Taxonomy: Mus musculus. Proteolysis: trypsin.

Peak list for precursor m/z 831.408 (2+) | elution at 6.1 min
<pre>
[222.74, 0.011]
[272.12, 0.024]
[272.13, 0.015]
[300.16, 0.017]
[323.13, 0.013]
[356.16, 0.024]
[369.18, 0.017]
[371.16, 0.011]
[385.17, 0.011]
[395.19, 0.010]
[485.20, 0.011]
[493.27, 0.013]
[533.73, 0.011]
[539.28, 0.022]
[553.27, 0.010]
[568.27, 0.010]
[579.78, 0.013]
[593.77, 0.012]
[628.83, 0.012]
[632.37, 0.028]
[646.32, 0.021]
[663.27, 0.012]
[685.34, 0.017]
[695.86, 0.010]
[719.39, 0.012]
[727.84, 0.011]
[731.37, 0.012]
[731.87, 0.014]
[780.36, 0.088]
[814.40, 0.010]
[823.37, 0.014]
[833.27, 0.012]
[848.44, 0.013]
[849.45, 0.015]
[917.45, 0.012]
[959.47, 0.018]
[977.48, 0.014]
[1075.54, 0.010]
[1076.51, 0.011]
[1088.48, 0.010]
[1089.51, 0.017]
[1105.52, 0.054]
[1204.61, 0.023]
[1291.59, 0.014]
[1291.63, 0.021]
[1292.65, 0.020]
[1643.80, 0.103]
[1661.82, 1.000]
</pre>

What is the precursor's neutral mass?
Take the m/z, subtract 1.00728, multiply what remains by 2, and you get 1660.801 Da.

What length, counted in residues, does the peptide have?
Peptide length = 15 residues.

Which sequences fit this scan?
EAAVSVQEESDLEKK, 0.99

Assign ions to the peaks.
272.13	b3+
539.28	b6-H2O+
553.27	y9++
632.37	y5+
646.32	y11++
695.86	y12++
719.39	y6+
731.37	y13++
814.40	b8+
848.44	y7+
959.47	y8-H2O+
977.48	y8+
1105.52	y9+
1204.61	y10+
1291.63	y11+
1661.82	precursor+